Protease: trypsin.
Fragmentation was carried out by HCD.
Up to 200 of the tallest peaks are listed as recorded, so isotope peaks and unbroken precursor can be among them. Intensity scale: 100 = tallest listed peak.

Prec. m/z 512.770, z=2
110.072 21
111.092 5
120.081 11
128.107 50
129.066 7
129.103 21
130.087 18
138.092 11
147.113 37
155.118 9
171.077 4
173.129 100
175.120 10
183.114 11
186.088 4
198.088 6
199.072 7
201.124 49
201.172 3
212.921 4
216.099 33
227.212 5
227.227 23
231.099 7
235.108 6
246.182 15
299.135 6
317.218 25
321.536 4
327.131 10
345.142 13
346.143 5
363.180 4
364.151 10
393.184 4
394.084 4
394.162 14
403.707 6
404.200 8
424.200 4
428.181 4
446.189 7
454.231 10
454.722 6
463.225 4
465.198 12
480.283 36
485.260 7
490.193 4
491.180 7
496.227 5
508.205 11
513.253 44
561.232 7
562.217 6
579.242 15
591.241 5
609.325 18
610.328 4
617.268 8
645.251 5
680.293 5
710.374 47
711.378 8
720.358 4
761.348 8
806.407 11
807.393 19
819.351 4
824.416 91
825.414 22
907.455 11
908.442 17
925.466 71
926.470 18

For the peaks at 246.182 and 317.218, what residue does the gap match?
Gap of 71.036 observed, consistent with residue mass 71.037 for alanine (A).

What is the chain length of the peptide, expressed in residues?
9 residues.

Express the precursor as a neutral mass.
1023.525 Da, calculated as (m/z − 1.00728) × 2.

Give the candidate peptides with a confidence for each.
VTNTEYAVK
Confidence: confident, 99%

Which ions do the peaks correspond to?
129.103 → y1-H2O
130.087 → y1-NH3
147.113 → y1
173.129 → a2
183.114 → b2-H2O
198.088 → internal TN-H2O
201.124 → b2
216.099 → internal TN
231.099 → internal TE
235.108 → internal YA
246.182 → y2
317.218 → y3
327.131 → internal NTE-H2O
345.142 → internal NTE
346.143 → internal EYA-H2O
364.151 → internal EYA
394.162 → internal TEY
403.707 → y7-H2O 2+
404.200 → y7-NH3 2+
446.189 → internal TNTE
454.231 → y8-H2O 2+
454.722 → y8-NH3 2+
465.198 → internal TEYA
480.283 → y4
508.205 → internal NTEY
609.325 → y5
610.328 → y5 iso1
710.374 → y6
711.378 → y6 iso1
761.348 → b7-H2O
806.407 → y7-H2O
807.393 → y7-NH3
824.416 → y7
825.414 → y7 iso1
907.455 → y8-H2O
908.442 → y8-NH3
925.466 → y8
926.470 → y8 iso1

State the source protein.
Ribosomal protein S6 kinase (rps6ka1, A0AB32TB58), residues 467 to 475.